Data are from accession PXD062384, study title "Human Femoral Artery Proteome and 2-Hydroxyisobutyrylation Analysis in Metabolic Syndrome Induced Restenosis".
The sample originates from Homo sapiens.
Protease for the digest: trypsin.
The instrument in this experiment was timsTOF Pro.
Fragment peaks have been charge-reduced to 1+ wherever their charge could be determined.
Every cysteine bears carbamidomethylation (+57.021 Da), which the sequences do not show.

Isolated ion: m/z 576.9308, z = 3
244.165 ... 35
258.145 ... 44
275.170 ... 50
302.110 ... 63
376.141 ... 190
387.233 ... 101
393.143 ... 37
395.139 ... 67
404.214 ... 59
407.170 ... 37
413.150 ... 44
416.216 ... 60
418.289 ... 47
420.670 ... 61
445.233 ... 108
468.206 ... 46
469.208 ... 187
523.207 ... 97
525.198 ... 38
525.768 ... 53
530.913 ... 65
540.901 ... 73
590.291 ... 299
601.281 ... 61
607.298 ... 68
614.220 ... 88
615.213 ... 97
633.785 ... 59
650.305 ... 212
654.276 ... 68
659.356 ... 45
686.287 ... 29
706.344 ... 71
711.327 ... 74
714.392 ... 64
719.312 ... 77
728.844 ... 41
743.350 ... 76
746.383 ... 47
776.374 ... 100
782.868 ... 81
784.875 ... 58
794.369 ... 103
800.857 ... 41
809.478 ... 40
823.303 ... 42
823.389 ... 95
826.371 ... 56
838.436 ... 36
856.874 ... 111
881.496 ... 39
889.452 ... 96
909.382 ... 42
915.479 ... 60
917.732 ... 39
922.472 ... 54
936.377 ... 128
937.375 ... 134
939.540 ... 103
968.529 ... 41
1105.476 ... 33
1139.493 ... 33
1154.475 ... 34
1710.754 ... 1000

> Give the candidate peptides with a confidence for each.
1) QDWSDHAIWWEQK, 99%

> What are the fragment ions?
258.145 -> y2-17, 275.170 -> y2, 376.141 -> b6-18(2+), 404.214 -> y3, 413.150 -> b3-17, 420.670 -> b7(2+), 445.233 -> y6(2+), 468.206 -> b8-18(2+), 590.291 -> y4, 614.220 -> b5-18, 615.213 -> b5-17, 650.305 -> y10(2+), 654.276 -> b10-18(2+), 743.350 -> y11(2+), 776.374 -> y5, 800.857 -> y12(2+), 823.303 -> b7-17, 889.452 -> y6, 936.377 -> b8-17, 937.375 -> b8-17 M+1, 1139.493 -> b9

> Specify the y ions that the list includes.
y2, y3, y4, y5, y6, y10, y11 and y12.

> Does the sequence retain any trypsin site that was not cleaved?
The peptide contains none.

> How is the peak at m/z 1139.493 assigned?
m/z 1139.493 is assigned as b9, that is, the first 9 residues (QDWSDHAIW), charge 1+.